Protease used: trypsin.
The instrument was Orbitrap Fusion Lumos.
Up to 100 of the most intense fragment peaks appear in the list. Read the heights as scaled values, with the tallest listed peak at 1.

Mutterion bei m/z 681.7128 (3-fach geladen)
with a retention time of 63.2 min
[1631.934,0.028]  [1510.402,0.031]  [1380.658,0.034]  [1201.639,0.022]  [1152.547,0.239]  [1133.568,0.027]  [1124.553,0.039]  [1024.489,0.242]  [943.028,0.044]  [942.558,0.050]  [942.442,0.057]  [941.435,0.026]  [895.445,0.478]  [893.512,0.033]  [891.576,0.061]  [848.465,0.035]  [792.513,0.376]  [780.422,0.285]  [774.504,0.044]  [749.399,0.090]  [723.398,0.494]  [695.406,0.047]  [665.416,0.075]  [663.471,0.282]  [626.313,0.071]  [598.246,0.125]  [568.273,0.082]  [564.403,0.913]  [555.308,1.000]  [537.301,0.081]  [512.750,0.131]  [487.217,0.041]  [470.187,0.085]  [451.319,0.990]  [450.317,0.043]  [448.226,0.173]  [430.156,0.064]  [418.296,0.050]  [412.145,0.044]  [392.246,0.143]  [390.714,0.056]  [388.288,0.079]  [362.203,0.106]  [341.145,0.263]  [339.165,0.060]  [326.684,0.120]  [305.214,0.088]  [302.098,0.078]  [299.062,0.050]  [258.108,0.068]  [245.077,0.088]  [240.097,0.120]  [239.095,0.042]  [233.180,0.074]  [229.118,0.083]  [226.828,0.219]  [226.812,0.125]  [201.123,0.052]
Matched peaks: y1 (451.32), y2 (564.40), y3 (663.47), y4 (792.51), y5 (891.58), b1 (392.25), b2 (555.31), b4 (723.40), b5 (780.42), b6 (895.45), b7 (1024.49), b8 (1152.55), b10 (1380.66), y4-H2O (774.50), b2-H2O (537.30), a4 (695.41), a8 (1124.55), internal VE-CO (201.12), internal VE (229.12), internal EQ-H2O (240.10), internal DE (245.08), internal EQ (258.11), internal GDE (302.10), internal PAGD (341.15), internal GDEQ (430.16), internal PAGDE (470.19), internal PAGDEQ (598.25), tag ion (305.21)
Ranked matches:
1. [TMTpro]-SYPAGDEQVEVLK[TMTpro] 0.99
Intensity explained: 77%
Observed mass: 2042.117 Da
Order not shown by the fragments: P3-A4
Probable co-eluting peptide: [TMTpro]-LSDEVTDSPMVDK[TMTpro]/3 at m/z 682.03, with y3 (665.42), b4 (749.40), b5 (848.47), y5 (893.51)